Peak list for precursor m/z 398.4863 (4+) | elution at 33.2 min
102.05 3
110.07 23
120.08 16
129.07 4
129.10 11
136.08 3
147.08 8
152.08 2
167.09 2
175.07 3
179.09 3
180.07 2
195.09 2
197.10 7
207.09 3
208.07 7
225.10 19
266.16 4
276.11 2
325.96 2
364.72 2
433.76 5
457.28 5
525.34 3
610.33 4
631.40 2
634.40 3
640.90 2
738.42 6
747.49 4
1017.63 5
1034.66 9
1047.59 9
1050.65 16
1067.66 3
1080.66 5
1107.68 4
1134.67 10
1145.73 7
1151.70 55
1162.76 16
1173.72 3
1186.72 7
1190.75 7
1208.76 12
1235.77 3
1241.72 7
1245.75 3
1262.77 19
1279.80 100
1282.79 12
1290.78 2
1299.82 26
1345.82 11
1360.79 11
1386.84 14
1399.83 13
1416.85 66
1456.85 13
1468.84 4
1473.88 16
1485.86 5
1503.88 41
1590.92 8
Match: SSHKTFRIKRFLA
Estimated confidence: secure
Chemical formula: C73H119N23O17; Mass error: +0.4 ppm; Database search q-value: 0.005; Protein: Large ribosomal subunit protein eL39 (RPL39, P62891); Observed mass: 1589.916 Da; Residues whose order the peaks leave open: F6-R7, K9-R10, F11-A13
Interpreted peaks:
ion	m/z
Imm-H	110.07
Imm-F	120.08
a2	147.08
b2	175.07
int(SH-CO)	197.10
int(SH-H2O)	207.09
int(SH)	225.10
int(HK)	266.16
y10-H2O 2+	631.40
y5	634.40
y6	747.49
y8	1050.65
y9-NH3	1134.67
y9	1151.70
b10	1241.72
y10-NH3	1262.77
y10	1279.80
y11-NH3	1399.83
y11	1416.85
y12-H2O	1485.86
y12	1503.88
p	1590.92

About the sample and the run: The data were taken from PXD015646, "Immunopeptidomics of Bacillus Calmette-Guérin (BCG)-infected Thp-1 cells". Recorded for this sample: organism: Homo sapiens infected with Mycobacterium bovis BCG; strain: THP-1; material: macrophage-like cells (PMA-differentiated); treatment: infection with BCG-GFP; extract: HLA class I-bound peptides (W6/32 immunoprecipitation); fraction: pooled even HPLC fractions. No enzymatic digestion preceded the measurement of these peptides. Data were collected on Orbitrap Fusion Lumos.